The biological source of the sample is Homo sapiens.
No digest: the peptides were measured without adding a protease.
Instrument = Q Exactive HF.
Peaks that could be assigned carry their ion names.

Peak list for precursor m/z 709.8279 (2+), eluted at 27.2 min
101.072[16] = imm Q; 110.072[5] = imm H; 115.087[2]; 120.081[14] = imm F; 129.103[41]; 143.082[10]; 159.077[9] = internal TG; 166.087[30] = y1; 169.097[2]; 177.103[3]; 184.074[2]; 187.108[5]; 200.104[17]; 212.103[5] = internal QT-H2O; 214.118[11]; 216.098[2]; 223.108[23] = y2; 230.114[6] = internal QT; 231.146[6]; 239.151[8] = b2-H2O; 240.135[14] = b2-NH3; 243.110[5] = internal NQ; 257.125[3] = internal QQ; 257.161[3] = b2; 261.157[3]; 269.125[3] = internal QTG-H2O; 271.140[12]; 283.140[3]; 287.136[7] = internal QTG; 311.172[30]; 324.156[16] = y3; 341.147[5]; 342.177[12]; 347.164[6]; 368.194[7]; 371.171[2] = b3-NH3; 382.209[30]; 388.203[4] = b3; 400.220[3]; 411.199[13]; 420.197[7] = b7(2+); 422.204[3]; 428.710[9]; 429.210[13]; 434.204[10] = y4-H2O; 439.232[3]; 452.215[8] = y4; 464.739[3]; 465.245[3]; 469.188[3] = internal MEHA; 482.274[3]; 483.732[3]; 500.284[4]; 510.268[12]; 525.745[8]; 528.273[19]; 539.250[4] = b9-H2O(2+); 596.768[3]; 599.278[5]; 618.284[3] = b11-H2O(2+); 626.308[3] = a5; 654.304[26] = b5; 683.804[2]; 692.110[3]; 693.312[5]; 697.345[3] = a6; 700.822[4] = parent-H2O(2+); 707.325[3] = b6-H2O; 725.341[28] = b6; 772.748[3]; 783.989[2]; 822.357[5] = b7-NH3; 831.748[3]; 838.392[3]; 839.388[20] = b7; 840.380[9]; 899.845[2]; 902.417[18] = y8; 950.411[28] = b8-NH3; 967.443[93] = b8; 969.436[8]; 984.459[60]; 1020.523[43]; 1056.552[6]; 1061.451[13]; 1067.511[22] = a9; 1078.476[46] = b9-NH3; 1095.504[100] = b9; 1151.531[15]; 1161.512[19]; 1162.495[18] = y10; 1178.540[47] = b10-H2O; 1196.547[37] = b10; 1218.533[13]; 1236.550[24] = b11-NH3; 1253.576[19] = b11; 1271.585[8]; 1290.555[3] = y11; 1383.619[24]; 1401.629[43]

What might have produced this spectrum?
KQMEHANQQTGF
Assignment confidence: 99%
Also possible: none

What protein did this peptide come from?
G protein pathway suppressor 2 (GPS2, Q13227), residues 254 to 265.

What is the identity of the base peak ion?
That peak, m/z 1095.504, is b9: the first 9 residues (KQMEHANQQ), charge 1+.